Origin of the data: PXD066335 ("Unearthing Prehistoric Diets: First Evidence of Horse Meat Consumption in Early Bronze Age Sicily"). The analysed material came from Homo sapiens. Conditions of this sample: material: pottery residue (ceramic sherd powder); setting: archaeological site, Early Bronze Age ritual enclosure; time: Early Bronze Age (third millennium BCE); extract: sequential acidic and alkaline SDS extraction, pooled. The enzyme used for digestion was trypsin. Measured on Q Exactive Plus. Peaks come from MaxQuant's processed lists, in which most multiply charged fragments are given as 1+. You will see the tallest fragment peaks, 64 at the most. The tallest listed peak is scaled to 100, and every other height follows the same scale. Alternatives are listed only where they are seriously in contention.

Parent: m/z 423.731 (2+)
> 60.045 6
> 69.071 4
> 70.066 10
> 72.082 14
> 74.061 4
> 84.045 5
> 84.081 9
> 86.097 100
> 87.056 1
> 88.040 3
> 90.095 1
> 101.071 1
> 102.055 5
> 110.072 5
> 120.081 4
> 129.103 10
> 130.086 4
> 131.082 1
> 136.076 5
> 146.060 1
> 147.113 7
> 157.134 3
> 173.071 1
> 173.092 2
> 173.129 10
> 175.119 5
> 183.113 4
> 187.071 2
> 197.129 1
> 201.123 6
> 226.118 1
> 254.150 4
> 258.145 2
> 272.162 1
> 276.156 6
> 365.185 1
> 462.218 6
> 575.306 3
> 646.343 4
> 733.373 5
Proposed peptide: ISALGEEK (0.99)
PTMs: none
Calculated mass: 845.4494 Da
Explained intensity: 74%
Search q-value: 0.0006
Measured neutral mass: 845.447 Da
Order not shown by the fragments: G5-E6
Assignments:
| m/z | ion |
|---|---|
| 86.10 | Imm-L/I |
| 173.13 | a2 |
| 129.10 | y1-H2O |
| 84.08 | Imm-K-NH3 |
| 147.11 | y1 |
| 462.22 | y4 |
| 201.12 | b2 |
| 60.05 | Imm-S |
| 276.16 | y2 |
| 733.37 | y7 |
| 84.05 | Imm-E-H2O |
| 102.06 | Imm-E |
| 130.09 | y1-NH3 |
| 183.11 | b2-H2O |
| 646.34 | y6 |
| 254.15 | b3-H2O |
| 575.31 | y5 |
| 258.15 | y2-H2O |
| 187.07 | int(GE) |
| 272.16 | b3 |